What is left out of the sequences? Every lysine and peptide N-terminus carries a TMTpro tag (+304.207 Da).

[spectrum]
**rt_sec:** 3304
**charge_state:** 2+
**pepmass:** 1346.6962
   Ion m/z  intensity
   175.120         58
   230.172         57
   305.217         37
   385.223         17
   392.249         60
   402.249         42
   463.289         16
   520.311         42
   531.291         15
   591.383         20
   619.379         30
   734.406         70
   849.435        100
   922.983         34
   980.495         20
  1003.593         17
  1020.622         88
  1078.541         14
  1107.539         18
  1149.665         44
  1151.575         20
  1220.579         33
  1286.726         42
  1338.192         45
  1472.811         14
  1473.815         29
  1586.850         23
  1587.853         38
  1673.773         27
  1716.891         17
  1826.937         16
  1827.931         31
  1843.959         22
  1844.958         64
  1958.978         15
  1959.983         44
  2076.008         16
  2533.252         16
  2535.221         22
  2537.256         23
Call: SAGVDDQENWHEGKENIR
Chance of being right: 0.99
Could also be: none found
Molecular formula: C102[13C]14H180N30[15N]4O39
Calculated monoisotopic mass: 2691.3498 Da
Bond coverage: 14 of 17
Source protein: Cytosol aminopeptidase (Lap3, Q9CPY7)
Protein positions: 105-122
Species: Mus musculus
What each peak is:
175.120	y1
305.217	whole tag
385.223	y3-NH3
392.249	b1
402.249	y3
463.289	b2
520.311	b3
531.291	y4
591.383	a4
619.379	b4
734.406	b5
849.435	b6
1003.593	y6-NH3
1020.622	y6
1078.541	y15-NH3++
1149.665	y7
1220.579	b9
1286.726	y8
1338.192	parent-NH3++
1472.811	y9
1586.850	y10
1587.853	y10 13C
1826.937	y12-NH3
1827.931	y12-NH3 13C
1843.959	y12
1958.978	y13

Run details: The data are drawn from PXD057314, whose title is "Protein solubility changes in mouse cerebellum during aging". This sample is of Mus musculus origin. Enzymatic digestion was performed using trypsin. Fragmentation was carried out by HCD, with Orbitrap Exploris 480 as the instrument.